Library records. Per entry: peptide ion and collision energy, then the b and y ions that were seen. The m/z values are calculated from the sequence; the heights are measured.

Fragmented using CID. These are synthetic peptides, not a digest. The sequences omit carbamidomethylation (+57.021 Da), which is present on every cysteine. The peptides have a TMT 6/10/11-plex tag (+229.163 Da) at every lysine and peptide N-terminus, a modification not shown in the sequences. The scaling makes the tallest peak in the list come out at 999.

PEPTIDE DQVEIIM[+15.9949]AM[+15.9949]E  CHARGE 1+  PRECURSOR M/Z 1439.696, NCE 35
[473.256, 80] b(2)
[572.324, 140] b(3)
[701.367, 529] b(4)
[814.451, 699] b(5)
[927.535, 999] b(6)
[967.448, 10] y(8)
[1074.570, 390] b(7)
[1095.506, 20] y(9)
[1145.607, 420] b(8)
[1292.643, 200] b(9)

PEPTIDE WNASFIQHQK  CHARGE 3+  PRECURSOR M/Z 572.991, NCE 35
[188.642, 20] y(1)++
[321.200, 480] y(3)++
[376.276, 999] y(1)
[385.230, 30] y(4)++
[416.250, 40] b(1)
[441.772, 70] y(5)++
[504.334, 939] y(2)
[515.306, 70] y(6)++
[530.292, 70] b(2)
[558.822, 110] y(7)++
[594.340, 50] y(8)++
[601.330, 100] b(3)
[607.319, 260] b(8)++
[641.393, 749] y(3)
[651.362, 380] y(9)++
[671.349, 519] b(9)++
[688.362, 260] b(4)
[769.452, 170] y(4)
[835.430, 589] b(5)
[882.536, 20] y(5)
[948.514, 300] b(6)
[1076.573, 380] b(7)

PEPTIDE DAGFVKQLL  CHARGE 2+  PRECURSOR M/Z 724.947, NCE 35
[345.197, 160] b(1)
[416.234, 60] b(2)
[473.256, 60] b(3)
[538.829, 200] b(6)++
[602.858, 999] b(7)++
[620.324, 170] b(4)
[659.400, 470] b(8)++
[730.502, 80] y(4)
[829.571, 90] y(5)
[976.639, 40] y(6)
[1033.661, 110] y(7)
[1076.651, 20] b(6)
[1104.698, 160] y(8)

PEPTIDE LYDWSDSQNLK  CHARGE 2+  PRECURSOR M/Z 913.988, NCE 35
[343.254, 110] b(1)
[376.276, 140] y(1)
[489.360, 70] y(2)
[506.318, 90] b(2)
[603.403, 80] y(3)
[621.345, 999] b(3)
[661.333, 10] y(9)++
[731.461, 40] y(4)
[807.424, 90] b(4)
[818.493, 699] y(5)
[894.456, 90] b(5)
[933.520, 80] y(6)
[1009.483, 559] b(6)
[1020.552, 170] y(7)
[1096.515, 40] b(7)
[1206.632, 749] y(8)
[1224.573, 40] b(8)
[1321.659, 130] y(9)
[1338.616, 70] b(9)
[1451.700, 90] b(10)
[1484.722, 130] y(10)

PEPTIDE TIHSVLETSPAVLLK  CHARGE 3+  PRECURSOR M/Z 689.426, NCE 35
[291.184, 10] b(3)++
[331.218, 10] b(1)
[334.700, 20] b(4)++
[376.276, 390] y(1)
[384.234, 30] b(5)++
[435.305, 150] y(6)++
[440.776, 70] b(6)++
[444.302, 20] b(2)
[478.821, 40] y(7)++
[489.360, 529] y(2)
[505.298, 270] b(7)++
[555.821, 150] b(8)++
[581.361, 689] b(3)
[599.337, 290] b(9)++
[602.444, 470] y(3)
[647.864, 70] b(10)++
[650.408, 50] y(10)++
[668.393, 90] b(4)
[683.382, 10] b(11)++
[701.512, 170] y(4)
[732.917, 819] b(12)++
[743.458, 10] y(12)++
[767.461, 70] b(5)
[772.549, 60] y(5)
[789.459, 999] b(13)++
[811.988, 10] y(13)++
[846.001, 480] b(14)++
[868.530, 40] y(14)++
[869.602, 659] y(6)
[880.545, 50] b(6)
[956.634, 100] y(7)
[1009.588, 40] b(7)
[1057.682, 50] y(8)
[1110.636, 30] b(8)
[1186.724, 20] y(9)
[1197.668, 120] b(9)

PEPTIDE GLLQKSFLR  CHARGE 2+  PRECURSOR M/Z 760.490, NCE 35
[287.192, 160] b(1)
[288.203, 40] y(2)
[400.276, 320] b(2)
[435.271, 80] y(3)
[440.284, 60] y(5)++
[499.842, 120] b(5)++
[504.314, 60] y(6)++
[513.360, 270] b(3)
[522.303, 200] y(4)
[543.358, 220] b(6)++
[560.856, 120] y(7)++
[616.892, 859] b(7)++
[617.398, 80] y(8)++
[641.418, 230] b(4)
[673.434, 999] b(8)++
[879.561, 290] y(5)
[998.676, 140] b(5)
[1007.620, 340] y(6)
[1085.708, 70] b(6)
[1120.704, 380] y(7)
[1232.777, 170] b(7)
[1233.788, 180] y(8)
[1345.861, 569] b(8)

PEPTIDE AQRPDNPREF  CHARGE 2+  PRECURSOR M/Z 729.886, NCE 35
[399.227, 30] b(5)++
[429.266, 20] b(2)
[451.230, 20] y(3)
[456.248, 20] b(6)++
[515.757, 30] y(8)++
[548.283, 110] y(4)
[582.825, 160] b(8)++
[585.367, 60] b(3)
[647.347, 230] b(9)++
[662.326, 859] y(5)
[682.420, 80] b(4)
[797.447, 999] b(5)
[874.405, 70] y(7)
[911.490, 90] b(6)

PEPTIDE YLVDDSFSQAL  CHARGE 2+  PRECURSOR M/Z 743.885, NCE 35
[418.230, 143] y(4)
[506.318, 143] b(2)
[565.298, 428] y(5)
[605.386, 571] b(3)
[720.413, 285] b(4)
[835.440, 285] b(5)
[882.384, 285] y(8)
[922.472, 428] b(6)
[1069.540, 999] b(7)
[1156.572, 285] b(8)
[1284.631, 285] b(9)

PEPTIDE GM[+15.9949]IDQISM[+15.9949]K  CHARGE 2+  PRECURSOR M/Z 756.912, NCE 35
[287.192, 70] b(1)
[376.276, 150] y(1)
[434.227, 70] b(2)
[483.760, 80] y(6)++
[523.311, 60] y(2)
[547.311, 120] b(3)
[610.343, 270] y(3)
[662.338, 999] b(4)
[723.427, 100] y(4)
[790.397, 120] b(5)
[851.486, 949] y(5)
[903.481, 300] b(6)
[966.513, 240] y(6)
[990.513, 80] b(7)
[1079.597, 70] y(7)
[1137.548, 50] b(8)
[1226.632, 30] y(8)